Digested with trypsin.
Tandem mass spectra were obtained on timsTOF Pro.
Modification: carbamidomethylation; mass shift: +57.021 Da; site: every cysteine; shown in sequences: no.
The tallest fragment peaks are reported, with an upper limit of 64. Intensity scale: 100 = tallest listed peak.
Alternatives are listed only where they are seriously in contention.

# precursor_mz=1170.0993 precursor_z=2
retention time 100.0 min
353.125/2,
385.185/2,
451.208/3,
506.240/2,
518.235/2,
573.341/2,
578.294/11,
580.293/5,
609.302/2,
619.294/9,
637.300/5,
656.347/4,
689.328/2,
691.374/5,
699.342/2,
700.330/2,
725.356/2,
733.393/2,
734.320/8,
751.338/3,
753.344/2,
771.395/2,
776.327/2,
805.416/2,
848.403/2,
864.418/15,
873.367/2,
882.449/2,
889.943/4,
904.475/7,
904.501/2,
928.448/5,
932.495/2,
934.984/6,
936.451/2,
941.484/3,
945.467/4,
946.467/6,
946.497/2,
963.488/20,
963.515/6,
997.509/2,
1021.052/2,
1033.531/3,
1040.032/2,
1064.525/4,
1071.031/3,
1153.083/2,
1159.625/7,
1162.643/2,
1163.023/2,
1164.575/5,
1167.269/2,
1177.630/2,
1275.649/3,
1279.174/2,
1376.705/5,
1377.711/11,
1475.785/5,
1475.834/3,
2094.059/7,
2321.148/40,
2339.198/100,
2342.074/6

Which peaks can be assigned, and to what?
ion	m/z
y5	578.294
a6	609.302
b6-H2O	619.294
b6	637.300
y6	691.374
b7-NH3	734.320
b7	751.338
b8	864.418
y8	904.501
b9-NH3	946.467
b9	963.488
y9	1033.531
b10	1064.525
b11-H2O	1159.625
b11	1177.630
y11	1275.649
y12	1376.705
y13	1475.785
p	2339.198

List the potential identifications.
VFTMASNLVTIEENVICSALK
Certainty: 0.99
Other possibilities: n/a

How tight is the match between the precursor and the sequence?
The calculated m/z equals 1170.1029; accordingly, the error equals -3.1 ppm.